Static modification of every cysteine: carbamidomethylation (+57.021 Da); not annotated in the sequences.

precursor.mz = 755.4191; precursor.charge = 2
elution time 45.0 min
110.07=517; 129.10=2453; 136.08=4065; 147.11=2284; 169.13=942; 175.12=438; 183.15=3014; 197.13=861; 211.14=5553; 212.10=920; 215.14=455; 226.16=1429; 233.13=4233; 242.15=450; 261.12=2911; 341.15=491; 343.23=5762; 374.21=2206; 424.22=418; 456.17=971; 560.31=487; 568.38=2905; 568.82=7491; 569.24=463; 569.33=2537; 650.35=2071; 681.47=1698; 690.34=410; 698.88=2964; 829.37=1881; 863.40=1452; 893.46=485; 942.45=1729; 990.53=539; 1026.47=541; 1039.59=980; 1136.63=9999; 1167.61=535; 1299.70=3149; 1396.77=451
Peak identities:
147.11 y1 +K
343.23 y3 +PV
568.38 y5 +PK
681.47 y6 +L
1039.59 y9 +NED
1136.63 y10 +P
568.82 y10^2
1299.70 y11 +Y
650.35 y11^2
698.88 y12^2 +P
211.14 b2 +IP
374.21 b3 +Y
829.37 b7
942.45 b8 +L
1167.61 b10 +PK
129.10 y1-H2O
560.31 y10-NH3^2
183.15 a2
169.13 internal PV-CO
197.13 internal PV
212.10 internal PN
226.16 internal PK
233.13 internal PY-CO
261.12 internal PY
341.15 internal PNE
456.17 internal PNED
136.08 immonium Y
Peptide candidates:
  IPYPNEDLPKPVK (secure)
Mods: none
Chemical formula: C71H112N16O20
Monoisotopic mass: 1508.8239 Da
Precursor error: -0.2 ppm
Intensity explained: 89%
Bond coverage: 8 of 12
Protein match: Ubiquitin carboxyl-terminal hydrolase (100122689, A0A7M7TC85)

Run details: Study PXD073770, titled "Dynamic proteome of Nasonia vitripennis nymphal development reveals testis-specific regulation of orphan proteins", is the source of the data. Species: Nasonia vitripennis. Digestion of the proteins employed trypsin. Recorded on Q Exactive HF.